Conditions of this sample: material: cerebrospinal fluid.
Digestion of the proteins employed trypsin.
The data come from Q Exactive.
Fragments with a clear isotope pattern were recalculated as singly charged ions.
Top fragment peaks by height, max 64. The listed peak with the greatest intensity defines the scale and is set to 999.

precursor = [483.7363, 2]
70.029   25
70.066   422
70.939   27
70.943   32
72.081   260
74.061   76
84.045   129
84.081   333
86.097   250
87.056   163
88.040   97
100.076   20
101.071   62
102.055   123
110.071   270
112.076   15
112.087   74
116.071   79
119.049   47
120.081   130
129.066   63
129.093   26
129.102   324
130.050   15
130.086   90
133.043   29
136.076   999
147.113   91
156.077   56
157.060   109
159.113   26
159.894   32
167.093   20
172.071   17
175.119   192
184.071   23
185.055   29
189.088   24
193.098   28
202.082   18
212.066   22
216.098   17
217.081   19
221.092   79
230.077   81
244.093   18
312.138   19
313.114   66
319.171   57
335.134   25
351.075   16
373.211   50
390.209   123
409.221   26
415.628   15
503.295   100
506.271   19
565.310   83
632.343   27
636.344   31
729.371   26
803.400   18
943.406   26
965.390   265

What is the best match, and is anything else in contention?
YGNELAGSR
How sure: 0.99

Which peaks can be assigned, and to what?
y1 (175.119) | y3 (319.171) | y4 (390.209) | y5 (503.295) | y8 (803.400) | b2 (221.092) | b3 (335.134) | a2 (193.098) | internal AGS (216.098) | imm. E-H2O (84.045) | imm. L/I (86.097) | imm. N (87.056) | imm. E (102.055) | imm. R-NH3 (112.087) | imm. Y (136.076)